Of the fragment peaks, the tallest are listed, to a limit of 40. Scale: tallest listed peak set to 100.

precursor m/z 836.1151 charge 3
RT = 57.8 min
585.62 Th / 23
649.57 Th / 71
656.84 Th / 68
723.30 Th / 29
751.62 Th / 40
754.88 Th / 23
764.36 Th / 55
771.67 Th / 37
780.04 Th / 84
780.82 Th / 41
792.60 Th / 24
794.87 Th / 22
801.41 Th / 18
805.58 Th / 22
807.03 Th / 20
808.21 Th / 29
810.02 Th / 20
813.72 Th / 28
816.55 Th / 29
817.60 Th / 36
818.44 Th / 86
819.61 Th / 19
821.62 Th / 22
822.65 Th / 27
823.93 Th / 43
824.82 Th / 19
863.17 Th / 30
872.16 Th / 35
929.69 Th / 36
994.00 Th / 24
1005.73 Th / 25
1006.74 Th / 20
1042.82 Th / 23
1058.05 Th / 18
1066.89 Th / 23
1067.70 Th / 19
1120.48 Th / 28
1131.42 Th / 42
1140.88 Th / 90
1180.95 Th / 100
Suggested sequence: IIGANPHIIIQSEDGIADFQQVK (confident)
Mass error: +0.3 ppm
Explained intensity: 47%
Backbone bonds with an ion: 10 of 22
Observed mass: 2505.323 Da
Peak annotations:
649.57: y5
751.62: b14 2+
764.36: y6
780.04: b15 2+
816.55: b8
863.17: b17-H2O 2+
872.16: b17 2+
929.69: b9 or b18 2+
1005.73: y9
1042.82: b10
1120.48: y10
1131.42: b21 2+
1140.88: y21 2+
1180.95: b22 2+

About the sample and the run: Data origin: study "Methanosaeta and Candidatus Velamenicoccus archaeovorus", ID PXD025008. Sample conditions: run type: fraction series; organism: Methanosaeta and Candidatus Velamenicoccus archaeovorus (enrichment culture); material: cells; medium: methanogenic medium with limonene as carbon source; extract: 10 000 S pellet (10kS cells); fraction: gel slice 01. The protease used was trypsin. How were the spectra acquired? On LTQ Orbitrap Velos, using CID. Fragment masses are of low resolution, good to about 0.5 m/z.